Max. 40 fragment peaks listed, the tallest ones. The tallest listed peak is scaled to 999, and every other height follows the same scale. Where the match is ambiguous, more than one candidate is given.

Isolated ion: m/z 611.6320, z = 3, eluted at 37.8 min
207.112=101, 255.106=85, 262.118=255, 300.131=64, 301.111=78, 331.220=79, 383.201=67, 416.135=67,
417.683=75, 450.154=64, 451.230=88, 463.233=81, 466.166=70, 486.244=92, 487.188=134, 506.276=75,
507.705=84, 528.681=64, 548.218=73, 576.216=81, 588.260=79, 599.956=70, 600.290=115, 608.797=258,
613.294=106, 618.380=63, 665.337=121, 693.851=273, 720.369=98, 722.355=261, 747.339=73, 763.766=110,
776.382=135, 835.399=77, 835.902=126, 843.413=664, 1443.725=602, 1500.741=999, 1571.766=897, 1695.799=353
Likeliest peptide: FNAGGGLGYAFFQGDRR, probability 99%
Mods: none
Formula: C83H117N25O23
Intensity explained: 67%
Protein: Autotransporter protein (CCNA_00290, A0A0H3C5K7)
Location: 889-905
Taxon: Caulobacter vibrioides
Order not shown by the fragments: G8-A10, F11-D15
Interpreted peaks:
262.118	b2
300.131	int NAGG
331.220	y2
463.233	y7²⁺
486.244	y4-NH3
487.188	b6-NH3
600.290	y10-NH3²⁺
608.797	y10²⁺
665.337	y11²⁺
693.851	y12²⁺
722.355	y13²⁺
843.413	y16²⁺
1443.725	y13
1500.741	y14
1571.766	y15

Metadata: Origin (species): Caulobacter vibrioides NA1000. Digestion protease: trypsin. Instrument for these spectra: timsTOF Pro.